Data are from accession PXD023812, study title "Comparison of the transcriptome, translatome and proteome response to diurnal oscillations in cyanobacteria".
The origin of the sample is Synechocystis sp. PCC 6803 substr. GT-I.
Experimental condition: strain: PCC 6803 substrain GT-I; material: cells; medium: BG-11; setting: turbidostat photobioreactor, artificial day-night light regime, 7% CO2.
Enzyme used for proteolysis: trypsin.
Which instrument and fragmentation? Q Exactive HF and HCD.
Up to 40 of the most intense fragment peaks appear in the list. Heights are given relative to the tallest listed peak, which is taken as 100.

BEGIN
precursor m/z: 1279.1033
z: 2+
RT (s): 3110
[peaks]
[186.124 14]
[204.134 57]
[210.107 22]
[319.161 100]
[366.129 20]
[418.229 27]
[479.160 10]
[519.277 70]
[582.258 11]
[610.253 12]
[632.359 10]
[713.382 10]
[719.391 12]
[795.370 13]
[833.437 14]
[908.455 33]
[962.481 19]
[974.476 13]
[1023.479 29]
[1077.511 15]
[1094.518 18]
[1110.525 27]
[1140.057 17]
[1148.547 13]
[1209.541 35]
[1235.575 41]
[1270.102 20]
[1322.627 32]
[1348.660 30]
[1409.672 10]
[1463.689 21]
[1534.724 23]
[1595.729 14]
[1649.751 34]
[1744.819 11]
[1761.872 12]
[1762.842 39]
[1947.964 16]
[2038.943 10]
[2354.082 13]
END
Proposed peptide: YDSMLGKLDADISADENSITVN[+0.9840]GK
Probability correct: 99%
Mods: deamidation on N22
Error: +0.7 ppm
Share of listed intensity explained: 92%
Source protein: Glyceraldehyde-3-phosphate dehydrogenase 2 (gap2, P80505)
Location: 48-71
Protein's organism: Synechocystis sp.
Fragment assignments: 204.134 [y2] | 319.161 [y3] | 418.229 [y4] | 519.277 [y5] | 632.359 [y6] | 719.391 [y7] | 833.437 [y8] | 962.481 [y9] | 1077.511 [y10] | 1148.547 [y11] | 1235.575 [y12] | 1348.660 [y13] | 1463.689 [y14] | 1534.724 [y15] | 1649.751 [y16] | 1762.842 [y17] | 1947.964 [y19] | 974.476 [y19²⁺] | 1140.057 [y22²⁺] | 366.129 [b3] | 610.253 [b5] | 795.370 [b7] | 908.455 [b8] | 1023.479 [b9] | 1094.518 [b10] | 1209.541 [b11] | 1322.627 [b12] | 1409.672 [b13] | 1595.729 [b15] | 2038.943 [b19] | 2354.082 [b22] | 186.124 [y2-H2O] | 1744.819 [y17-H2O] | 479.160 [b4-H2O] | 582.258 [a5] | 1270.102 [precursor-H2O²⁺]